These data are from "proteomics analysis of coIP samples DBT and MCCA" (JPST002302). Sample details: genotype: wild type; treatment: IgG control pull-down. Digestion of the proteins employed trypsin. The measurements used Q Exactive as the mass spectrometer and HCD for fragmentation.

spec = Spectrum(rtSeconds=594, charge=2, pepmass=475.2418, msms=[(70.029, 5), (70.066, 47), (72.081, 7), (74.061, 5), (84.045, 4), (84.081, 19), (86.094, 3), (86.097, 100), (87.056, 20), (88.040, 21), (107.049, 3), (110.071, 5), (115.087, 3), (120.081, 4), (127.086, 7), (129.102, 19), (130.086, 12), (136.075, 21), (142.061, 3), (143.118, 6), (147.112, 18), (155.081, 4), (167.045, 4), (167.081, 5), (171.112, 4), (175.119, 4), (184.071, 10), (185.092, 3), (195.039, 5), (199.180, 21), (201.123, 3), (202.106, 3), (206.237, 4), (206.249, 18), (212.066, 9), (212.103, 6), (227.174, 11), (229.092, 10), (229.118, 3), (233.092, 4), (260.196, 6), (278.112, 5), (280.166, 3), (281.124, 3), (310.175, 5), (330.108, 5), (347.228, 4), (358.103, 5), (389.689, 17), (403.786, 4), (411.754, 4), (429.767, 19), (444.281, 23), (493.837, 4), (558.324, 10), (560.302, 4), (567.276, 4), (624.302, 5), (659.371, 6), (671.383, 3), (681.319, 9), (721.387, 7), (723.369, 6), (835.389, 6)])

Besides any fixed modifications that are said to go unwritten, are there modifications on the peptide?
The answer is no.

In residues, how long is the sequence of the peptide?
8 amino acid residues.

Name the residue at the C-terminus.
K = lysine.

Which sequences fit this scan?
NNYNPSLK
Estimated probability: 0.99

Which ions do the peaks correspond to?
  70.066 Imm-P
  84.081 Imm-K-NH3
  86.097 Imm-L/I
  87.056 a1
  129.102 y1-H2O
  130.086 y1-NH3
  136.075 Imm-Y
  147.112 y1
  167.081 PS-H2O internal
  185.092 PS internal
  201.123 SL internal
  212.066 b2-NH3
  212.103 NP internal
  229.092 b2
  260.196 y2
  278.112 NY internal
  347.228 y3
  444.281 y4
  558.324 y5
  721.387 y6

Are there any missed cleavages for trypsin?
No site was missed.

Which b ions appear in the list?
b2.